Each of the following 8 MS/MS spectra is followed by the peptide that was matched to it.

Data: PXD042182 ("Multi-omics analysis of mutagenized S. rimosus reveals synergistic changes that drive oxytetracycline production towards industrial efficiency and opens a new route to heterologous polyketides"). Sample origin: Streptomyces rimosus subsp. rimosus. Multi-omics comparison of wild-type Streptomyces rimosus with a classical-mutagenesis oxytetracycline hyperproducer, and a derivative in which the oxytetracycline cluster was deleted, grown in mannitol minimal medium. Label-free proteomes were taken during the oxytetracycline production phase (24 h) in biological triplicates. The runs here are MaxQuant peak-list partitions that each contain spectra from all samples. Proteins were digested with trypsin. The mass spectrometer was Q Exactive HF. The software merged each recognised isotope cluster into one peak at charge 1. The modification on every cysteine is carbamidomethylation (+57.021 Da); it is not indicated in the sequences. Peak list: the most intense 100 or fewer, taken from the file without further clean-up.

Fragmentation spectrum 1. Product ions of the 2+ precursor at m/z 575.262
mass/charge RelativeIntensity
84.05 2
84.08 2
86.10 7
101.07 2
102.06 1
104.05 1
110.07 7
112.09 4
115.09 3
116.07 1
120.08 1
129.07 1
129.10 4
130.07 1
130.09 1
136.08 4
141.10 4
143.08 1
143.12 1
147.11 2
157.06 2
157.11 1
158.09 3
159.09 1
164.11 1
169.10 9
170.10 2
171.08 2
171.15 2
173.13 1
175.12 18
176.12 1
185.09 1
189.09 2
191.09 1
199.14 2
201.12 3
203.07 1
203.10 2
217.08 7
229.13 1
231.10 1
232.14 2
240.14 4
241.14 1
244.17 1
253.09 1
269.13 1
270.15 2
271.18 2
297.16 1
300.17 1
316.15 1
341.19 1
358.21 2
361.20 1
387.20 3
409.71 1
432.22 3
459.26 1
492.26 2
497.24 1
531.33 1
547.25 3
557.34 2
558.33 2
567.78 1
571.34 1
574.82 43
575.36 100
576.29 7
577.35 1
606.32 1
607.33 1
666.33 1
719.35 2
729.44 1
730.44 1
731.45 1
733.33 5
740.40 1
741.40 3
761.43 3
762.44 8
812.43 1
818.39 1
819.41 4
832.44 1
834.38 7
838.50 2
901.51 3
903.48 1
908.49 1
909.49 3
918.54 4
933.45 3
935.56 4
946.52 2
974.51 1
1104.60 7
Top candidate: TDVTWDQER - 0.99
Monoisotopic mass: 1148.5098 Da
Backbone bonds with an ion: 6 of 8
Fragment ions: y1 +R (175.12), y3 +QE (432.22), y4 +D (547.25), y5 +W (733.33), y6 +T (834.38), y7 +V (933.45), b2 +TD (217.08), b3 +V (316.15), y1-H2O (157.11), y1-NH3 (158.09), a2 (189.09), E-H2O immonium (84.05), Q immonium (101.07), E immonium (102.06), R-NH3 immonium (112.09), W immonium (159.09), y1 M+1 (176.12)

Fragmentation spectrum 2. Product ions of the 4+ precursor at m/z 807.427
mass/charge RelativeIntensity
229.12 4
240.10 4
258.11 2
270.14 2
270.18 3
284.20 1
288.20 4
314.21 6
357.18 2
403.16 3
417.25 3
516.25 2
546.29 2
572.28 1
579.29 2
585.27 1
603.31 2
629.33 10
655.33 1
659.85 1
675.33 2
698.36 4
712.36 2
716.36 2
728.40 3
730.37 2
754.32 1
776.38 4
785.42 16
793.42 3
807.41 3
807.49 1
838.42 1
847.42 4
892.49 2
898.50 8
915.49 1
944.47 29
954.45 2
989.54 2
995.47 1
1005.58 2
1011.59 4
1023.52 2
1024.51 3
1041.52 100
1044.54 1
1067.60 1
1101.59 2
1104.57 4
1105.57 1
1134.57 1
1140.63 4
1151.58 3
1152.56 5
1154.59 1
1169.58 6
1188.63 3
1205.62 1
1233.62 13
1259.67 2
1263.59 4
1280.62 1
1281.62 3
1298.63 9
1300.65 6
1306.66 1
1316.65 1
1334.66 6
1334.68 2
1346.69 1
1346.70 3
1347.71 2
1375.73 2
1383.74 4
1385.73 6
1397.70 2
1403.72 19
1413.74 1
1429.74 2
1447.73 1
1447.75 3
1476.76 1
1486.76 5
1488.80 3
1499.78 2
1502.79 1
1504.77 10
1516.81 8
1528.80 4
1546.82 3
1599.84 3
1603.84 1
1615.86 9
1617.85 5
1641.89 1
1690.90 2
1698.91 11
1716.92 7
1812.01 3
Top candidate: VLTPATTAHLPSLDELGLVEQPPATEEELR - 0.99
Monoisotopic mass: 3225.6769 Da
Backbone bonds with an ion: 16 of 29
Fragment ions: y2 +LR (288.20), y3 +E (417.25), y4 +E (546.29), y5 +E (675.33), y6 +T (776.38), y7 +A (847.42), y8 +P (944.47), y9 +P (1041.52), y10 +Q (1169.58), y11 +E (1298.63), y12 +V (1397.70), b3 +VLT (314.21), b9 (892.49), b10 +L (1005.58), b15 (1546.82), b17 +LG (1716.92), y9-H2O (1023.52), y9-NH3 (1024.51), y10-H2O (1151.58), y10-NH3 (1152.56), y11-H2O (1280.62), b15-H2O (1528.80), b16-H2O (1641.89), b17-H2O (1698.91), b18-H2O (1812.01), internal LD (229.12), internal EQ-H2O (240.10), internal EQ (258.11), internal TPA (270.14), internal GLV (270.18), internal LGL (284.20), internal VEQ (357.18), internal PATTAH (579.29), internal PSLDEL (655.33)

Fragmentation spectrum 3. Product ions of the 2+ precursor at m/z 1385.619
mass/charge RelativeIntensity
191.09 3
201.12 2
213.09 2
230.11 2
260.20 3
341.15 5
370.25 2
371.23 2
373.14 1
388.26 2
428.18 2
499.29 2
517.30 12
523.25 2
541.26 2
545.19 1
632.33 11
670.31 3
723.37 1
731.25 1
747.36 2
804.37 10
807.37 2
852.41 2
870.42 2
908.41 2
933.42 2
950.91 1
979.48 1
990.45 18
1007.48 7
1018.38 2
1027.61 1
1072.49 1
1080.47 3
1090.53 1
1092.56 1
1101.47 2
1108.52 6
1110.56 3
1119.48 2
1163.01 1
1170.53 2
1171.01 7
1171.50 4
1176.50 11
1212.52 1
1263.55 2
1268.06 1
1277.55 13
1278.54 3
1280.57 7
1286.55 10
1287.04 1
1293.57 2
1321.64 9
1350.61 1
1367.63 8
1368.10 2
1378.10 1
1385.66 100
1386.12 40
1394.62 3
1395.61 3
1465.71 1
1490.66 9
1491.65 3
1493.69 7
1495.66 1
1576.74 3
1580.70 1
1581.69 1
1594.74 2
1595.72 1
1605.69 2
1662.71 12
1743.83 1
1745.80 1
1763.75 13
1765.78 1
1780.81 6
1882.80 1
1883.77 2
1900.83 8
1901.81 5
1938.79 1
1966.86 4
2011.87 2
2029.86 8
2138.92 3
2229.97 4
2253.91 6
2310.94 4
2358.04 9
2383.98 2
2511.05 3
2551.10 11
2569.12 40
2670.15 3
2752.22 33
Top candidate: VTPDQSIEHTGDNVTGEGEGDDEQIK - 0.99
Monoisotopic mass: 2769.2213 Da
Backbone bonds with an ion: 21 of 25
Fragment ions: y2 +IK (260.20), y3 +Q (388.26), y4 +E (517.30), y5 +D (632.33), y6 +D (747.36), y7 +G (804.37), y8 +E (933.42), y9 +G (990.45), y10 +E (1119.48), y11 +G (1176.50), y12 +T (1277.55), y14 +NV (1490.66), y15 +D (1605.69), y16 +G (1662.71), y17 +T (1763.75), y18 +H (1900.83), y18(2+) (950.91), y19 +E (2029.86), y21 +SI (2229.97), y22 +Q (2358.04), b2 +VT (201.12), b5 +PDQ (541.26), b8 +SIE (870.42), b9 +H (1007.48), b10 +T (1108.52), b12 +GD (1280.57), b13 +N (1394.62), b14 +V (1493.69), b15 +T (1594.74), b17 +GE (1780.81), b19 +GE (1966.86), b21 +GD (2138.92), b24 +DEQ (2511.05), y3-H2O (370.25), y3-NH3 (371.23), y4-H2O (499.29), y10-H2O (1101.47), y18-H2O (1882.80), y22-NH3(2+) (1171.01), b5-H2O (523.25), b7-H2O (723.37), b8-H2O (852.41), b10-H2O (1090.53), b12-NH3 (1263.55), b15-H2O (1576.74), a9 (979.48), internal PD (213.09), internal PDQ (341.15), internal DEQ (373.14), internal PDQS (428.18), internal PDQSIE (670.31)

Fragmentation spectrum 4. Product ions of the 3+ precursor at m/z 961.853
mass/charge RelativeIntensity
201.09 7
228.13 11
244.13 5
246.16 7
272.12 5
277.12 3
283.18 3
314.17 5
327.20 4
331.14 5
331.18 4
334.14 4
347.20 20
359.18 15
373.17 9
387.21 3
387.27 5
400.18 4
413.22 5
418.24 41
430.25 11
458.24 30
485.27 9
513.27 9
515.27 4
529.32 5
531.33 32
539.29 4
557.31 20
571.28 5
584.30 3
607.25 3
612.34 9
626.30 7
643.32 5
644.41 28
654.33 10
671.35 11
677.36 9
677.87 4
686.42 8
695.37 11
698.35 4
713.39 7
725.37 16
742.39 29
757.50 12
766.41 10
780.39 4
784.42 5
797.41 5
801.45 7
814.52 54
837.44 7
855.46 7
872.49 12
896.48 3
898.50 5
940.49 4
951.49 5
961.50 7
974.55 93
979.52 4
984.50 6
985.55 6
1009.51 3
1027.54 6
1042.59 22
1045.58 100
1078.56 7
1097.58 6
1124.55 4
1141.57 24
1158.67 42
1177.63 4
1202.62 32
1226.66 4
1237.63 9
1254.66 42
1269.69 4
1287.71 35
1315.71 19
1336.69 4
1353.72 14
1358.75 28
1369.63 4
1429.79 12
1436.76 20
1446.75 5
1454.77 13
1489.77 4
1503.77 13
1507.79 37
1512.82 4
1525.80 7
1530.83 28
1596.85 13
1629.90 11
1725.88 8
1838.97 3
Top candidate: AGVMVVNAPTSNIVTAAELACGLLIATAR - 0.99
Monoisotopic mass: 2882.5358 Da
Backbone bonds with an ion: 23 of 28
Fragment ions: y2 +AR (246.16), y3 +T (347.20), y4 +A (418.24), y5 +I (531.33), y6 +L (644.41), y7 +L (757.50), y8 +G (814.52), y9 +C (974.55), y10 +A (1045.58), y11 +L (1158.67), y12 +E (1287.71), y13 +A (1358.75), y14 +A (1429.79), y15 +T (1530.83), y16 +V (1629.90), b3 +AGV (228.13), b4 +M (359.18), b5 +V (458.24), b6 +V (557.31), b7 +N (671.35), b8 +A (742.39), b10 +PT (940.49), b12 +SN (1141.57), b13 +I (1254.66), b14 +V (1353.72), b15 +T (1454.77), b16 +A (1525.80), b17 +A (1596.85), b18 +E (1725.88), b19 +L (1838.97), y12-H2O (1269.69), y15-H2O (1512.82), b7-NH3 (654.33), b8-NH3 (725.37), b11-H2O (1009.51), b12-NH3 (1124.55), b13-NH3 (1237.63), b14-NH3 (1336.69), b15-H2O (1436.76), b16-H2O (1507.79), a4 (331.18), a5 (430.25), a13 (1226.66), internal AE (201.09), internal TAA (244.13), internal AAE (272.12), internal AEL (314.17), internal NIV (327.20), internal CGL (331.14), internal TAAE (373.17), internal GVMV (387.21), internal PTSN (400.18), internal PTSNI (513.27), internal PTSNIV (612.34)

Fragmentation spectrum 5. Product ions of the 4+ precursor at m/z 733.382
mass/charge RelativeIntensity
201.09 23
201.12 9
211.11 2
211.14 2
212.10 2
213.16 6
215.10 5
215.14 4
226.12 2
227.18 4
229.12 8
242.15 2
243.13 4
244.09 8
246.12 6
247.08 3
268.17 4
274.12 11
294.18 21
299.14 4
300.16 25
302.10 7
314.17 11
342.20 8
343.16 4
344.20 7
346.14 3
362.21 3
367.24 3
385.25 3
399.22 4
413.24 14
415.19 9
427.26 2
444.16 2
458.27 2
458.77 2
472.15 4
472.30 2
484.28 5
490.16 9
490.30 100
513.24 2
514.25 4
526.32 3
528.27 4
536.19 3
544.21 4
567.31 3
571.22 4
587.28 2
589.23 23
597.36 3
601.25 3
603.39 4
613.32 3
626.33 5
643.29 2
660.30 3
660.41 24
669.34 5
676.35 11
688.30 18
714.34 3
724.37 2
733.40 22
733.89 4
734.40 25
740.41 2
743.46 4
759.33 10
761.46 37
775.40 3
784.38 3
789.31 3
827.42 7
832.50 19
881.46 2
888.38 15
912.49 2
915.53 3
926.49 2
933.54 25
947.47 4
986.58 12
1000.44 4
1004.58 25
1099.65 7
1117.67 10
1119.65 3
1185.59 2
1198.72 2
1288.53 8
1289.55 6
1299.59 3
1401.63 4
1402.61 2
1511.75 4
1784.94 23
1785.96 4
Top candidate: AGDMDVVAEVDGELIAEVLATATGIPVFK - 0.99
Monoisotopic mass: 2929.4994 Da
Backbone bonds with an ion: 17 of 28
Fragment ions: y2 +FK (294.18), y4 +PV (490.30), y5 +I (603.39), y6 +G (660.41), y7 +T (761.46), y8 +A (832.50), y9 +T (933.54), y10 +A (1004.58), y11 +L (1117.67), b3 +AGD (244.09), b5 +MD (490.16), b6 +V (589.23), b7 +V (688.30), b8 +A (759.33), b9 +E (888.38), b13 (1288.53), b14 +L (1401.63), y4-H2O (472.30), y9-H2O (915.53), y9-H2O(2+) (458.27), y10-H2O (986.58), y11-H2O (1099.65), y12-H2O (1198.72), b5-H2O (472.15), b6-H2O (571.22), a7 (660.30), internal AE (201.09), internal EV-CO (201.12), internal EV-H2O (211.11), internal IP (211.14), internal VL (213.16), internal DV (215.10), internal EL-CO (215.14), internal LI (227.18), internal EV (229.12), internal EL (243.13), internal DM (247.08), internal GIP (268.17), internal VAE (300.16), internal DGE (302.10), internal DVV (314.17), internal EVL (342.20), internal PVF (344.20), internal MDV (346.14), internal GIPV (367.24), internal VVAE (399.22), internal GELI (413.24), internal AEVD (415.19), internal ELIA (427.26), y9-H2O(2+) M+1 (458.77)

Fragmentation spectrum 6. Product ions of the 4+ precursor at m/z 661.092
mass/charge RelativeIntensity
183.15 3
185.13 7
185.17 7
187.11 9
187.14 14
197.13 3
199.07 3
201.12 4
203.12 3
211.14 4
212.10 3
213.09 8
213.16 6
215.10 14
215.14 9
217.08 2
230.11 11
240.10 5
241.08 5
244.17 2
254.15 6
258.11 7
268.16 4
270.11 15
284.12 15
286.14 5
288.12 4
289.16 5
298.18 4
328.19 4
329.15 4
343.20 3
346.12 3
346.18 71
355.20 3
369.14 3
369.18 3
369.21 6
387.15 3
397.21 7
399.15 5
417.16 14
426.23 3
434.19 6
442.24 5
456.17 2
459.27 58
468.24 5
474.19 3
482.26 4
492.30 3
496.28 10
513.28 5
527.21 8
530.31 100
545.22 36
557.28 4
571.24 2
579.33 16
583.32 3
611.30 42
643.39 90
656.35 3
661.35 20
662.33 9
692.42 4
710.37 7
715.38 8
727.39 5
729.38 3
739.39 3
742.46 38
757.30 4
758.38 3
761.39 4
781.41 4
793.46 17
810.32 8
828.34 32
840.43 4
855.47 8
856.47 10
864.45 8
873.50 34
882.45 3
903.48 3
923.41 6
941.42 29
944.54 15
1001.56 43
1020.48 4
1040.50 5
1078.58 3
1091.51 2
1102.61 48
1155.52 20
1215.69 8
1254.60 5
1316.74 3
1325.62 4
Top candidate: ASEEQPDAIVDVATLTGAMVLALGNR - 0.99
Monoisotopic mass: 2640.3429 Da
Backbone bonds with an ion: 21 of 25
Fragment ions: y2 +NR (289.16), y3 +G (346.18), y4 +L (459.27), y5 +A (530.31), y6 +L (643.39), y7 +V (742.46), y8 +M (873.50), y9 +A (944.54), y10 +G (1001.56), y11 +T (1102.61), y12 +L (1215.69), y13 +T (1316.74), b3 +ASE (288.12), b4 +E (417.16), b5 +Q (545.22), b7 +PD (757.30), b8 +A (828.34), b9 +I (941.42), b10 +V (1040.50), b11 +D (1155.52), b12 +V (1254.60), b13 +A (1325.62), y4-NH3 (442.24), y5-NH3 (513.28), y8-NH3 (856.47), b3-H2O (270.11), b4-H2O (399.15), b5-H2O (527.21), b9-H2O (923.41), internal AI (185.13), internal IV-CO (185.17), internal VD-CO (187.11), internal TL-CO (187.14), internal TL-H2O (197.13), internal SE-H2O (199.07), internal TGA-H2O (212.10), internal PD (213.09), internal IV (213.16), internal VD (215.10), internal TL (215.14), internal SE (217.08), internal TGA (230.11), internal EQ-H2O (240.10), internal EQ (258.11), internal PDA (284.12), internal DVA (286.14), internal IVD (328.19), internal LTGA (343.20), internal SEE (346.12), internal PDAI (397.21), internal SEEQ (474.19), internal PDAIV (496.28), internal PDAIVD (611.30)

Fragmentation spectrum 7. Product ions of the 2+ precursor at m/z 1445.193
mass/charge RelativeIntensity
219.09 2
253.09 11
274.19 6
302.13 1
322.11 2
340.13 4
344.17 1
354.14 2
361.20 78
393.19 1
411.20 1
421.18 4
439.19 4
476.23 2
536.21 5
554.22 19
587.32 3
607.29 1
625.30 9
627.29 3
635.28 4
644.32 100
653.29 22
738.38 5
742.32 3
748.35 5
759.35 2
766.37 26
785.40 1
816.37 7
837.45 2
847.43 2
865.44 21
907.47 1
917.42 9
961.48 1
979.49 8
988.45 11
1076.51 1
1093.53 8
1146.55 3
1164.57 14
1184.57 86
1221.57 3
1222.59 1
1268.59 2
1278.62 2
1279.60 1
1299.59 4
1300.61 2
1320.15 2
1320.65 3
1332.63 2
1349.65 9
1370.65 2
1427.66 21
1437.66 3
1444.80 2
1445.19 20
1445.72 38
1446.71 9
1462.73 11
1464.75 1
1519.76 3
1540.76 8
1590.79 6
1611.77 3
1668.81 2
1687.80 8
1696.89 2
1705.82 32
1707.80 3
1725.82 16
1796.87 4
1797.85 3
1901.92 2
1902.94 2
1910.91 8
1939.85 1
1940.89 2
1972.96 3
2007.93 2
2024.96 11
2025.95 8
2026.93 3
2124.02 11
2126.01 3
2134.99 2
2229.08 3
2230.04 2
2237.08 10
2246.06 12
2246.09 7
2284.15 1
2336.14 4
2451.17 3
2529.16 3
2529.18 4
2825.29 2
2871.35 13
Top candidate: HDSVDVLVNNAGGALGADPVATGDPADWR - 0.99
Monoisotopic mass: 2888.3689 Da
Backbone bonds with an ion: 24 of 28
Fragment ions: y2 +WR (361.20), y3 +D (476.23), y5 +PA (644.32), y6 +D (759.35), y7 +G (816.37), y8 +T (917.42), y9 +A (988.45), y11 +PV (1184.57), y12 +D (1299.59), y13 +A (1370.65), y14 +G (1427.66), y15 +L (1540.76), y16 +A (1611.77), y17 +G (1668.81), y18 +G (1725.82), y19 +A (1796.87), y20 +N (1910.91), y21 +N (2024.96), y22 +V (2124.02), y23 +L (2237.08), y24 +V (2336.14), y25 +D (2451.17), b2 +HD (253.09), b3 +S (340.13), b4 +V (439.19), b5 +D (554.22), b6 +V (653.29), b7 +L (766.37), b8 +V (865.44), b9 +N (979.49), b10 +N (1093.53), b11 +A (1164.57), b12 +G (1221.57), b13 +G (1278.62), b14 +A (1349.65), b15 +L (1462.73), b16 +G (1519.76), b17 +A (1590.79), b18 +D (1705.82), b20 +PV (1901.92), b21 +A (1972.96), b24 +TGD (2246.06), b27 +PAD (2529.18), y2-NH3 (344.17), y5-NH3 (627.29), y6-NH3 (742.32), y18-H2O (1707.80), y21-NH3 (2007.93), b3-H2O (322.11), b4-H2O (421.18), b5-H2O (536.21), b6-H2O (635.28), b7-H2O (748.35), b8-H2O (847.43), b9-H2O (961.48), b10-NH3 (1076.51), b11-H2O (1146.55), b14-NH3 (1332.63), b18-H2O (1687.80), b24-NH3 (2229.08), a4 (411.20), a6 (625.30), a7 (738.38), a8 (837.45), precursor(2+) (1445.19), internal DSV (302.13), y12 M+1 (1300.61), b20 M+1 (1902.94), y21 M+1 (2025.95), y21 M+2 (2026.93)

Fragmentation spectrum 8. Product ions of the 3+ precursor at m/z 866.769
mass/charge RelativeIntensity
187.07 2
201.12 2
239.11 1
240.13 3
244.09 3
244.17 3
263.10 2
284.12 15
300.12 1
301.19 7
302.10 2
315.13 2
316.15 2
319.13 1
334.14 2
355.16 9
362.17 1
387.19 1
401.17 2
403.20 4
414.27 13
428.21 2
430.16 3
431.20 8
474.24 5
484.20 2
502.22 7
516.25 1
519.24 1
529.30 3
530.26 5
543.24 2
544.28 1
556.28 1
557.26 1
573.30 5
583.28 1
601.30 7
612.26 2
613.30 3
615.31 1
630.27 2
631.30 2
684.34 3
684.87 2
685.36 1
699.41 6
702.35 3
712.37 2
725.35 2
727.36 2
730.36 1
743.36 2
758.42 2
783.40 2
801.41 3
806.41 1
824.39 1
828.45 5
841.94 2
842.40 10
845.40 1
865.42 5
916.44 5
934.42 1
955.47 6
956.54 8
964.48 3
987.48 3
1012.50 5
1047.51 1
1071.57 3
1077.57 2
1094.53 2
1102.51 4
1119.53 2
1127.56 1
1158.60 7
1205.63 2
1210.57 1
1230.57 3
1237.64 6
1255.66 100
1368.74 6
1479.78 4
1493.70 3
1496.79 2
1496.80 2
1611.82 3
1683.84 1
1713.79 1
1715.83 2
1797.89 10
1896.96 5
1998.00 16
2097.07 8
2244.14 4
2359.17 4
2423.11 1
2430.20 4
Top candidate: APADFVTVDADQIPSDKEGLDIGPK - 0.99
Monoisotopic mass: 2597.2861 Da
Backbone bonds with an ion: 21 of 24
Fragment ions: y2 +PK (244.17), y3 +G (301.19), y4 +I (414.27), y5 +D (529.30), y7 +GL (699.41), y8 +E (828.45), y9 +K (956.54), y10 +D (1071.57), y11 +S (1158.60), y12 +P (1255.66), y13 +I (1368.74), y13(2+) (684.87), y14 +Q (1496.80), y15 +D (1611.82), y15(2+) (806.41), y16(2+) +A (841.94), y17 +D (1797.89), y18 +V (1896.96), y19 +T (1998.00), y20 +V (2097.07), y21 +F (2244.14), y22 +D (2359.17), y23 +A (2430.20), b3 +APA (240.13), b4 +D (355.16), b6 +FV (601.30), b7 +T (702.35), b8 +V (801.41), b9 +D (916.44), b10 +A (987.48), b11 +D (1102.51), b12 +Q (1230.57), y12-H2O (1237.64), y14-NH3 (1479.78), b6-H2O (583.28), b7-H2O (684.34), b8-H2O (783.40), a6 (573.30), internal AD (187.07), internal VT (201.12), internal DQ (244.09), internal DF (263.10), internal PAD (284.12), internal PSD (300.12), internal DAD (302.10), internal ADQ (315.13), internal TVD (316.15), internal ADF (334.14), internal DFV (362.17), internal TVDA (387.19), internal VDAD (401.17), internal ADQI (428.21), internal DADQ (430.16), internal PADF (431.20), internal PADFV (530.26), internal PSDKE (557.26)